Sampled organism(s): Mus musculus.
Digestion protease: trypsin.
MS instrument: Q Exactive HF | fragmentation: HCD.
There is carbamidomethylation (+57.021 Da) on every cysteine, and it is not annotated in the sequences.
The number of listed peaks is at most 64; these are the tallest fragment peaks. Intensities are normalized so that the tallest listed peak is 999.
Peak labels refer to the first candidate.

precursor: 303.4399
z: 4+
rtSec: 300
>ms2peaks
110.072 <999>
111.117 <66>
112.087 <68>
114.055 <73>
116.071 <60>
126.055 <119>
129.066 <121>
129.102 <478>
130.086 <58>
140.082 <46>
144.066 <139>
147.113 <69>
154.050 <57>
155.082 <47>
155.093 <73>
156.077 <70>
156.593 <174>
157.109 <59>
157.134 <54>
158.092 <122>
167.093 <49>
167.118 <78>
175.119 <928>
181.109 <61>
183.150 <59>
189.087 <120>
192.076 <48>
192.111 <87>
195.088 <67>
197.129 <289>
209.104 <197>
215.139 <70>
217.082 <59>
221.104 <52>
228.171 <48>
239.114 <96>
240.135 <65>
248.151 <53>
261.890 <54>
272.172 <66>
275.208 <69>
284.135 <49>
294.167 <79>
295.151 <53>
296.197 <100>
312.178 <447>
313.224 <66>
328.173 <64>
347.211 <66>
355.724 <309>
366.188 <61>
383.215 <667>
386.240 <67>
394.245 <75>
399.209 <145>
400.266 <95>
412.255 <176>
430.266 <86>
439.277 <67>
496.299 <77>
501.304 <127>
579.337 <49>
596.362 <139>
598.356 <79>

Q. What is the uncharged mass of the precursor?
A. Result 1209.730 Da; calc: (m/z − 1.00728) × 4.

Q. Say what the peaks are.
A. R-17 immonium (112.087), y1-18 (157.109), y1-17 (158.092), y1 (175.119), b2 (228.171), y2 (272.172), y6-17^2 (347.211), y6^2 (355.724), y3 (400.266), b4-18 (412.255), b4 (430.266), PGRK internal (439.277), b5 (501.304), y5-17 (596.362), b6 (598.356)

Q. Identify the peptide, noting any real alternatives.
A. KVTTAPGRKPR (99%)

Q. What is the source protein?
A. High mobility group protein HMG-I/HMG-Y (Hmga1, P17095), residues 74 to 84 (not unique: other genes encoding it, 1).